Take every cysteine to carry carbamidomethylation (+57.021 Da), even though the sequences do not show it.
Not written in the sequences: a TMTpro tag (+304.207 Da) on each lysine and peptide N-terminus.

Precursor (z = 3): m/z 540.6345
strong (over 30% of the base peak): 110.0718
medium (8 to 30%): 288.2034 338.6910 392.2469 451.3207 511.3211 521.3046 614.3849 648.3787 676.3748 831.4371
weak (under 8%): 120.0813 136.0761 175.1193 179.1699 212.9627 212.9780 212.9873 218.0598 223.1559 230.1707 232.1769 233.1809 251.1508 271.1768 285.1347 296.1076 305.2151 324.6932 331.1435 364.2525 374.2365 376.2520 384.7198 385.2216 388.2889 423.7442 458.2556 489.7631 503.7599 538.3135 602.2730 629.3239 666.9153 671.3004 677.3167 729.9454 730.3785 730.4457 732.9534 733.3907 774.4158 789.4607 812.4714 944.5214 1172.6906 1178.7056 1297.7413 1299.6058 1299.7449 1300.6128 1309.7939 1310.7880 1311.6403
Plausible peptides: {"SFHIGCYK": "secure, 99%"}
Modified residues: only the fixed ones; Elemental formula: C62[13C]14H116N14[15N]4O18S; Calculated monoisotopic mass: 1618.8787 Da; Cleavages seen: 6 of 7; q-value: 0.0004; Source protein: Thyroid receptor-interacting protein 6 (TRIP6, Q15654); Position in protein: 424-431; Protein's organism: Homo sapiens; Measured neutral mass: 1618.882 Da
Interpreted peaks:
110.07 immonium H
831.44 y4
451.32 y1
338.69 b3^2+
676.37 b3
392.25 b1
614.38 y2
511.32 a2
648.38 a3
521.30 b2-H2O
305.22 tag ion
774.42 y3
944.52 y5
136.08 immonium Y
423.74 b5^2+
223.16 internal HI-CO
331.14 internal IGC
120.08 immonium F
503.76 b6^2+
218.06 internal GC
789.46 b4
285.13 internal FH
364.25 a1
251.15 internal HI

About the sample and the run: The sample was taken from Homo sapiens. Thermal proteome profiling of 20 childhood B cell precursor acute lymphoblastic leukemia cell lines was used to detect functional proteoform groups from peptide melting curves and to link proteoform thermal stability to drug sensitivity. Each TMTpro 16-plex set combines eight heating temperatures (41–63 °C) of two cell lines and was deeply fractionated by HiRIEF before LC-MS/MS. The peptides come from proteins digested with trypsin. The spectra come from Q Exactive HF, and fragmentation was by HCD.